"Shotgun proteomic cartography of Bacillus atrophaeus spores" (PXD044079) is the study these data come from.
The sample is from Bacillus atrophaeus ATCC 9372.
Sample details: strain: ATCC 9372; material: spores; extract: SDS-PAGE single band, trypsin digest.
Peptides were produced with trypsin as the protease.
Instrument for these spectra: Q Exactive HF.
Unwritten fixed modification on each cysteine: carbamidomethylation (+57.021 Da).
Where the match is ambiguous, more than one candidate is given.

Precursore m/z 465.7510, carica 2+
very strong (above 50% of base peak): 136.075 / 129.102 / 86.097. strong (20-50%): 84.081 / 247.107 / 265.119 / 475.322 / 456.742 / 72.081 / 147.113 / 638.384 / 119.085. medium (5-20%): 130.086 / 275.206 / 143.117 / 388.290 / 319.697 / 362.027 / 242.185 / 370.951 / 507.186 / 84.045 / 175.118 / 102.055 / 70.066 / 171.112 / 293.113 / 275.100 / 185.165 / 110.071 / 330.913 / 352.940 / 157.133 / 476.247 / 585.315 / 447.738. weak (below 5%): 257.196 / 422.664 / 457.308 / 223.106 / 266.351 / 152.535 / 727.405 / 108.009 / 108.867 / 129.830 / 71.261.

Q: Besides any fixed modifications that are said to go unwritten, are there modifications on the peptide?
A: No, nothing to report.

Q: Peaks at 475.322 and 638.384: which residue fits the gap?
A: The observed gap, 163.062, agrees with the residue mass of tyrosine (Y), 163.063.

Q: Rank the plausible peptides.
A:
1) EYYSLKK (secure)

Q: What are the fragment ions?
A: y1 = 147.113; y2 = 275.206; y3 = 388.290; y4 = 475.322; y5 = 638.384; y5++ = 319.697; b2 = 293.113; y1-H2O = 129.102; y1-NH3 = 130.086; y2-H2O = 257.196; y4-H2O = 457.308; b2-H2O = 275.100; a1 = 102.055; a2 = 265.119; precursor-H2O++ = 456.742; internal-LK = 242.185; immonium E-H2O = 84.045; immonium K-NH3 = 84.081; immonium L/I = 86.097; immonium Y = 136.075

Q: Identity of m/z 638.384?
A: Peak at m/z 638.384, assigned y5: the last 5 residues (YSLKK), charge 1+.